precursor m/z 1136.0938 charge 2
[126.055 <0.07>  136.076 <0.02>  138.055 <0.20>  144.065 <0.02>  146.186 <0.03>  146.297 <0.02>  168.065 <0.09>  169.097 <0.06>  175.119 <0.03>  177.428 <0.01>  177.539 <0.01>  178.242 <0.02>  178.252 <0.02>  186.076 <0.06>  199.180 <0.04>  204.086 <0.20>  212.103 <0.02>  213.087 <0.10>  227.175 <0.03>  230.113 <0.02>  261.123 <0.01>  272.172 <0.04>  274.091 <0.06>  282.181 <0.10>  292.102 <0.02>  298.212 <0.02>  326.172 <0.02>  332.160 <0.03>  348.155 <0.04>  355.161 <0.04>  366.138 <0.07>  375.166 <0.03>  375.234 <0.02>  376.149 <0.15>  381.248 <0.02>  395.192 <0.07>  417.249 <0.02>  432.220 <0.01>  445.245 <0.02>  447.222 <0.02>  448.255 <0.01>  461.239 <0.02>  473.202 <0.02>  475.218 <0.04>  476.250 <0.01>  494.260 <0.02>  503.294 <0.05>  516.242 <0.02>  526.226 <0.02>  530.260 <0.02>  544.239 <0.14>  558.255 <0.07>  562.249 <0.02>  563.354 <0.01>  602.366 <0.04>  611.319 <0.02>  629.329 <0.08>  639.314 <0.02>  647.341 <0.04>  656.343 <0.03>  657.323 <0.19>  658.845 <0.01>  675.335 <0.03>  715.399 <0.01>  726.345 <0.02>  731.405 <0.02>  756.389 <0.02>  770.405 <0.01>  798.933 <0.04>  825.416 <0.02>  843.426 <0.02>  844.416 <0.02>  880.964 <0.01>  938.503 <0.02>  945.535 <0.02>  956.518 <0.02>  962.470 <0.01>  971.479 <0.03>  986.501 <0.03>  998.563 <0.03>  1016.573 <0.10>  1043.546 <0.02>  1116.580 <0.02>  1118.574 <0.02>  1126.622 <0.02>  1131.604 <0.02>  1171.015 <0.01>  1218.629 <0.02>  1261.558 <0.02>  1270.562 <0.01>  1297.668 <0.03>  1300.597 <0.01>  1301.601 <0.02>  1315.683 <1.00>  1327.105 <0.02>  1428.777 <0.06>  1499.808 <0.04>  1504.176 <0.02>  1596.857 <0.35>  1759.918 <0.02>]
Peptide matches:
#1 VSLPN(+0.98)YPAIPSDATLEVQSLR, near certain, 98%
Chemical formula: C101H163N25O34 | Precursor mass error: -2.8 ppm | Intensity explained: 58% | Cleavages seen: 15 of 20 | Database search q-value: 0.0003 | Taxon: Homo sapiens | Observed mass: 2270.173 Da | Order not shown by the fragments: V1-L3, P4-N5, T14-L15, S19-L20
Peak assignments:
ion	m/z
y1	175.119
y3	375.234
y4	503.294
y5	602.366
y6	731.405
y8	945.535
y9	1016.573
y10	1131.604
y11	1218.629
y12	1315.683
y13	1428.777
y14	1499.808
y15	1596.857
y15 2+	798.933
y16	1759.918
y18 2+	986.501
b6	675.335
b8	843.426
y9-H2O	998.563
y12-H2O	1297.668
b2-H2O	169.097
b3-H2O	282.181
b5-H2O	494.260
b6-H2O	657.323
b8-H2O	825.416
b9-H2O	938.503
a6	647.341
int PN(+0.98)	213.087
int YP	261.123
int LPN(+0.98)	326.172
int YPA	332.160
int PN(+0.98)Y	376.149
int YPAI	445.245
int PN(+0.98)YP	473.202
int PN(+0.98)YPA	544.239
imm Y	136.076

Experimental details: The sample was obtained from Homo sapiens. Recorded for this sample: material: intervertebral disc; extract: 4M guanidine hydrochloride extract, tryptic peptides; fraction: high pH reversed-phase fraction 2. The proteins had been digested by trypsin. Fragmentation: HCD; instrument: Orbitrap Fusion Lumos.